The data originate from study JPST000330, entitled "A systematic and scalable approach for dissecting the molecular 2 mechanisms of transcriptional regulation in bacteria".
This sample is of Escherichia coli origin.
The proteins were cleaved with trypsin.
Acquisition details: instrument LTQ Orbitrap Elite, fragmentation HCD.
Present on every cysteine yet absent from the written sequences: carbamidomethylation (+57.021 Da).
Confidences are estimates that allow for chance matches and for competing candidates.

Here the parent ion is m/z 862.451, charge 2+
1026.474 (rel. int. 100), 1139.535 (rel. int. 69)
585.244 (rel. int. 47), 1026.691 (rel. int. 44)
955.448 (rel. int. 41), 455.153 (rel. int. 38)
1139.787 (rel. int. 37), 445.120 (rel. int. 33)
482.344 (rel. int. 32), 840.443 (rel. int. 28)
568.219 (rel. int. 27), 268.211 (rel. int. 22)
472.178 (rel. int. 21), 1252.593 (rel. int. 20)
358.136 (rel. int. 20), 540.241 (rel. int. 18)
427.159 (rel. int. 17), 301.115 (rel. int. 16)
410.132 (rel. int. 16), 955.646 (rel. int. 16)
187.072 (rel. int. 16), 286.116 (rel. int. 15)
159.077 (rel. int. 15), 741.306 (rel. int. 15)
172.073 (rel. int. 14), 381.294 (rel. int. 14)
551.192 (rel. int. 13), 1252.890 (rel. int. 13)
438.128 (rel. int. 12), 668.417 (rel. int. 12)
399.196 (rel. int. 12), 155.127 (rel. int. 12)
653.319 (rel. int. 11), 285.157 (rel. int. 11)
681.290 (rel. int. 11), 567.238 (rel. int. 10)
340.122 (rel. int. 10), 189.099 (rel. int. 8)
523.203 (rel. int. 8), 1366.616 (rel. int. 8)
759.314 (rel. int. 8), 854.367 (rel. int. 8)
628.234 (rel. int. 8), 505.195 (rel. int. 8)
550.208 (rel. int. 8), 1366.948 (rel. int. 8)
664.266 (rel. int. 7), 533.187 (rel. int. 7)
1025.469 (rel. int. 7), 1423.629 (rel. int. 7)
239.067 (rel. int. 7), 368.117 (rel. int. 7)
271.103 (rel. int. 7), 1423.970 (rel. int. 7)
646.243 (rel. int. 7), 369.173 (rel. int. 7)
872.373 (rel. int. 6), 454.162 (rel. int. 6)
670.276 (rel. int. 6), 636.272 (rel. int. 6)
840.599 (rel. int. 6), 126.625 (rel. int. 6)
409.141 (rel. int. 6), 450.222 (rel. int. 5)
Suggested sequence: DANGNLLADGDSVTIIK(+8)
Match probability: 0.99
Runners-up: -
PTMs: a heavy SILAC label on K17 | Chemical formula: C66[13C]6H122N18[15N]2O28 | Calculated monoisotopic mass: 1722.8879 Da | Bond coverage: 8 of 16 | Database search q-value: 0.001
Ions assigned:
1026.474 (rel. int. 100) ?, 1139.535 (rel. int. 69) ?
585.244 (rel. int. 47) ?, 1026.691 (rel. int. 44) ?
955.448 (rel. int. 41) ?, 455.153 (rel. int. 38) b5-NH3
1139.787 (rel. int. 37) ?, 445.120 (rel. int. 33) ?
482.344 (rel. int. 32) y4, 840.443 (rel. int. 28) ?
568.219 (rel. int. 27) ?, 268.211 (rel. int. 22) y2
472.178 (rel. int. 21) b5, 1252.593 (rel. int. 20) ?
358.136 (rel. int. 20) b4, 540.241 (rel. int. 18) ?
427.159 (rel. int. 17) ?, 301.115 (rel. int. 16) b3
410.132 (rel. int. 16) ?, 955.646 (rel. int. 16) ?
187.072 (rel. int. 16) b2, 286.116 (rel. int. 15) internal NGN
159.077 (rel. int. 15) a2, 741.306 (rel. int. 15) ?
172.073 (rel. int. 14) ?, 381.294 (rel. int. 14) y3
551.192 (rel. int. 13) ?, 1252.890 (rel. int. 13) ?
438.128 (rel. int. 12) ?, 668.417 (rel. int. 12) ?
399.196 (rel. int. 12) internal NGNL, 155.127 (rel. int. 12) y1
653.319 (rel. int. 11) ?, 285.157 (rel. int. 11) internal GNL
681.290 (rel. int. 11) ?, 567.238 (rel. int. 10) ?
340.122 (rel. int. 10) b4-H2O, 189.099 (rel. int. 8) ?
523.203 (rel. int. 8) ?, 1366.616 (rel. int. 8) ?
759.314 (rel. int. 8) ?, 854.367 (rel. int. 8) ?
628.234 (rel. int. 8) ?, 505.195 (rel. int. 8) ?
550.208 (rel. int. 8) ?, 1366.948 (rel. int. 8) ?
664.266 (rel. int. 7) ?, 533.187 (rel. int. 7) ?
1025.469 (rel. int. 7) ?, 1423.629 (rel. int. 7) ?
239.067 (rel. int. 7) ?, 368.117 (rel. int. 7) ?
271.103 (rel. int. 7) ?, 1423.970 (rel. int. 7) ?
646.243 (rel. int. 7) ?, 369.173 (rel. int. 7) ?
872.373 (rel. int. 6) ?, 454.162 (rel. int. 6) b5-H2O
670.276 (rel. int. 6) ?, 636.272 (rel. int. 6) ?
840.599 (rel. int. 6) ?, 126.625 (rel. int. 6) ?
409.141 (rel. int. 6) ?, 450.222 (rel. int. 5) ?